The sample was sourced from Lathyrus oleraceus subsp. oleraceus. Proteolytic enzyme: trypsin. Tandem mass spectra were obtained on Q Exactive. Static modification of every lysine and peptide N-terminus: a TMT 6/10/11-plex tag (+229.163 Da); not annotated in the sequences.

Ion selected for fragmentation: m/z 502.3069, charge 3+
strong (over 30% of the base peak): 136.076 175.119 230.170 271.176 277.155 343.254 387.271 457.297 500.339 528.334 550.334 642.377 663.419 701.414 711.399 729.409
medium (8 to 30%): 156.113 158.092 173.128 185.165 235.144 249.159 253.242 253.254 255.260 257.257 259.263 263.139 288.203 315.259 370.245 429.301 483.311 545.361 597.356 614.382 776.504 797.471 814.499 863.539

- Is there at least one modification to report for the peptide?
  Modifications to report: none.

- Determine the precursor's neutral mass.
  The m/z less the proton mass (1.00728), all multiplied by 3, is 1503.899 Da.

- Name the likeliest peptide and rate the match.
  INANSLLYVIR
Reliability: secure

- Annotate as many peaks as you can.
  550.334 [y4] | 663.419 [y5] | 457.297 [b2] | 642.377 [b4] | 729.409 [b5] | 528.334 [b3] | 711.399 [b5-H2O] | 175.119 [y1] | 343.254 [b1] | 136.076 [imm Y] | 230.170 [cleaved tag] | 387.271 [y3] | 277.155 [internal LY] | 500.339 [a3] | 271.176 [y2-NH3] | 701.414 [a5] | 249.159 [internal LY-CO] | 315.259 [a1] | 235.144 [internal YV-CO] | 288.203 [y2] | 614.382 [a4] | 263.139 [internal YV] | 776.504 [y6] | 158.092 [y1-NH3] | 429.301 [a2] | 863.539 [y7] | 370.245 [y3-NH3]

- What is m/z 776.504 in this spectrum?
  Ion: y6. m/z: 776.504. Corresponds to the last 6 residues (LLYVIR), charge 1+.

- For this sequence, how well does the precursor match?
  The deviation from the calculated m/z of 502.3065 is +0.8 ppm.